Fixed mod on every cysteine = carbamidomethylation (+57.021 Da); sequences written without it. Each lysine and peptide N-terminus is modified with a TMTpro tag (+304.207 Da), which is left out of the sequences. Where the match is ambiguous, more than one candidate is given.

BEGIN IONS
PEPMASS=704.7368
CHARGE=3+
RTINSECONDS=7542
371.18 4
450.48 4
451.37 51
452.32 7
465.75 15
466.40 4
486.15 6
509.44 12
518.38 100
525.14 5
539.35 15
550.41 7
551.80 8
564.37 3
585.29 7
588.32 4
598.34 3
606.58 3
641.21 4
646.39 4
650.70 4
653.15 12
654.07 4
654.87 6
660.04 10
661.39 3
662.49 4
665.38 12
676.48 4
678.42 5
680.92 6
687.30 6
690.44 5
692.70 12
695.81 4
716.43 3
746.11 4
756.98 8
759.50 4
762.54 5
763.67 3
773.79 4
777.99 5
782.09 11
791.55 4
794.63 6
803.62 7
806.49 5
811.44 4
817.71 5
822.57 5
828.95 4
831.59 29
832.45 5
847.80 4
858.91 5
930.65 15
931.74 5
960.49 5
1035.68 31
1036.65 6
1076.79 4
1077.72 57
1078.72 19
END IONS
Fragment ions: 451.37 (y1), 452.32 (y1 iso1), 465.75 (b7^2+), 509.44 (y7-18^2+), 518.38 (y7^2+), 539.35 (b8^2+), 550.41 (y2), 646.39 (b3), 660.04 (b11^2+), 665.38 (y3), 759.50 (b4), 782.09 (b13^2+), 791.55 (y13^2+), 794.63 (y4), 831.59 (b14^2+), 930.65 (b7), 931.74 (b7 iso1), 1035.68 (y7), 1036.65 (y7 iso1), 1077.72 (b8), 1078.72 (b8 iso1)
Rank 1: LLDIGGGFPGSEDVK - 99%
Modifications: only the fixed ones | Elemental formula: C83[13C]14H156N18[15N]4O29 | Monoisotopic mass: 2111.1760 Da | Bond coverage: 9 of 14 | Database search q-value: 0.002 | Termini: one end was not made by the enzyme | Order not fixed by the main ion series: L1-L2, P9-S11

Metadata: The material is from Homo sapiens. Sample conditions: strain: Ramos; material: cells. Protein digestion was performed with trypsin. Fragmentation: CID. Fragment masses are of low resolution, good to about 0.5 m/z.